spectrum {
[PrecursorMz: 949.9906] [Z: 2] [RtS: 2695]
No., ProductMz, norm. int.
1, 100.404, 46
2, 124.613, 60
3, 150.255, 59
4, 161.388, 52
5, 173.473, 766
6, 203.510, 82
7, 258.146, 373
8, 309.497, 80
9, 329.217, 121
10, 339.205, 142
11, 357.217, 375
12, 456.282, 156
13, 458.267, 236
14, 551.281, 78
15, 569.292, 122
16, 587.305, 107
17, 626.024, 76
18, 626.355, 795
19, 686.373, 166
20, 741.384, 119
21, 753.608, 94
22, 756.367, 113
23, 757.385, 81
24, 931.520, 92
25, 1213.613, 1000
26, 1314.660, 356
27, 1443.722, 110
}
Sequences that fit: {"SVAVVETPEFVDPAPDVK": "90%"}
Mods: none; Elemental formula: C86H135N19O29; Calculated monoisotopic mass: 1897.9673 Da; Precursor mass error: -0.3 ppm; Matched intensity: 65%; Bond coverage: 8 of 17; Protein: DNA-directed RNA polymerase I complex subunit Rpa34 (rpa34, B6K4B4); Location: 146-163; Observed mass: 1897.967 Da
Fragment assignments: [(258.146, "b(3)"), (339.205, "b(4)-H2O"), (357.217, "b(4)"), (456.282, "b(5)"), (458.267, "y(4)"), (626.355, "y(6)"), (686.373, "b(7)"), (741.384, "y(7)"), (1213.613, "y(11)"), (1314.660, "y(12)"), (1443.722, "y(13)")]

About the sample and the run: This one is from Schizosaccharomyces japonicus. Cells lysed in RIPA buffer; biotinylated proteins captured on streptavidin beads, trypsin-digested, desalted on SOLAµ plates; label-free nanoLC-MS/MS (Easy-nLC 1200, 60-min C18 gradient) on Orbitrap Fusion; MaxQuant search. Recorded for this sample: material: vegetative cells; genotype: Pab2-TurboID fusion; treatment: bait: Pab2-TurboID proximity labeling; extract: streptavidin enrichment of biotinylated proteins. Enzymatic digestion was performed using trypsin. Precursors were fragmented using HCD; instrument: Orbitrap Fusion.